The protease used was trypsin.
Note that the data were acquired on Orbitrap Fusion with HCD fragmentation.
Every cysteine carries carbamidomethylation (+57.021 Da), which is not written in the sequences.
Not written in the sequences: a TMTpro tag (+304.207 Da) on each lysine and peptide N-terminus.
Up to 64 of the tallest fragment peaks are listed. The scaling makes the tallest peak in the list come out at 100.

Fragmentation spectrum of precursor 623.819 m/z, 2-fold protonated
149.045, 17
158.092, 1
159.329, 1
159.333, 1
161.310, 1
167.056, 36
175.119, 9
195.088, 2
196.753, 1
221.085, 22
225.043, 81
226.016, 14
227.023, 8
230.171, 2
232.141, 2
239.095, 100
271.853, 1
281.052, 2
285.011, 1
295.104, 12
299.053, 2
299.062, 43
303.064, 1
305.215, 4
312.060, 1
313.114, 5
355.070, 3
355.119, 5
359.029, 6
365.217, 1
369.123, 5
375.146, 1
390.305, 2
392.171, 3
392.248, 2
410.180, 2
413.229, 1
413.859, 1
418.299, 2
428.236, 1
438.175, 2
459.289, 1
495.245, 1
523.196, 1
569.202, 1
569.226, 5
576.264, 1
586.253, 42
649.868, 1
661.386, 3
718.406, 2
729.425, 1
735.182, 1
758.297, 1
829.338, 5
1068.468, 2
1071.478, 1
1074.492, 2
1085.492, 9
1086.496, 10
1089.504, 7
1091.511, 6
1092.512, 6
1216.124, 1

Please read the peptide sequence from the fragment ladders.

The neutral mass is 1245.623 Da for the 2+ precursor at m/z 623.819.

y ions read from the C-terminal end; the starting point is water plus a proton (19.018):
y1 175.119: +156.101 = R
y2 232.141: +57.022 = G
y3 392.171: +160.030 = C(+57.02)
y5 586.253: +194.082 = a gap that fits G + H (order open)
y7 758.297: +172.044 = a gap that fits D + G (order open)
y8 829.338: +71.041 = A
Whole peptide (MH+) minus the last y ion: 417.29 = L/I with the terminal +304.21

b series, reading in from the N-terminus, initial value a proton (1.007):
b1 418.299: +417.292 = L/I with the terminal +304.21
b? 661.386: +243.087 = a gap that fits D + Q, or E + N, or G + W (order open)
b? 718.406: +57.020 = G

Joining the ladders at b 718.406 and y 392.171: 137.06 = H

Result: LA{172.044}GHCGR, incomplete where a mass is shown. Mass does not tell L from I, so L stands for either.

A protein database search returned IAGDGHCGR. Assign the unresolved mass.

GD accounts for the 172.044 gap (calc. 172.048).
Total: 1245.621 Da calculated, 1245.623 Da from the precursor.

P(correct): 0.99
Marked peaks: [(175.119, "y1"), (232.141, "y2"), (392.171, "y3"), (586.253, "y5"), (758.297, "y7"), (829.338, "y8"), (418.299, "b1"), (661.386, "b4"), (718.406, "b5"), (428.236, "b6^2+"), (158.092, "y1-17"), (375.146, "y3-17"), (569.226, "y5-17"), (390.305, "a1"), (305.215, "intact tag")]